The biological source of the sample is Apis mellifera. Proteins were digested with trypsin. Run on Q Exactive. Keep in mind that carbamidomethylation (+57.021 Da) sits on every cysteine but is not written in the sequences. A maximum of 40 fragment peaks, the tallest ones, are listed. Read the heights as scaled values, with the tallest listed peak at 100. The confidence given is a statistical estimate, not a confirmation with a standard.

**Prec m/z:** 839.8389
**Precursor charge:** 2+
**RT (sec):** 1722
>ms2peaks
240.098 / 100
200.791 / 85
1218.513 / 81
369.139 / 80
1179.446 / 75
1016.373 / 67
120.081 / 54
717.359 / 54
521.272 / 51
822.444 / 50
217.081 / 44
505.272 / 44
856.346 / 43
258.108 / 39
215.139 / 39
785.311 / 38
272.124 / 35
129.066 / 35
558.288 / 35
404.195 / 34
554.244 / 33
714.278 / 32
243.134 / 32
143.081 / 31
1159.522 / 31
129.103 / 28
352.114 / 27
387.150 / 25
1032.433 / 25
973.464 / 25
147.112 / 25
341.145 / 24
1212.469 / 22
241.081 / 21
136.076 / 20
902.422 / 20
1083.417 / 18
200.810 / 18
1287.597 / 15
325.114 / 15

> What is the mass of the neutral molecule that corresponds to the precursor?
The m/z less the proton mass (1.00728), all multiplied by 2, is 1677.663 Da.

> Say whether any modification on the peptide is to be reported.
Negative.

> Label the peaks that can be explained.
[(147.112, "y1 +K"), (554.244, "y4 +YED"), (714.278, "y5 +C"), (785.311, "y6 +A"), (856.346, "y7 +A"), (1016.373, "y8 +C"), (1179.446, "y9 +Y"), (258.108, "b2 +EQ"), (387.150, "b3 +E"), (129.103, "y1-18"), (240.098, "b2-18"), (241.081, "b2-17"), (369.139, "b3-18"), (136.076, "imm Y")]

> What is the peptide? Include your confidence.
EQEIYCAACYEDK - 0.99

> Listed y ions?
y1, y4, y5, y6, y7, y8 and y9.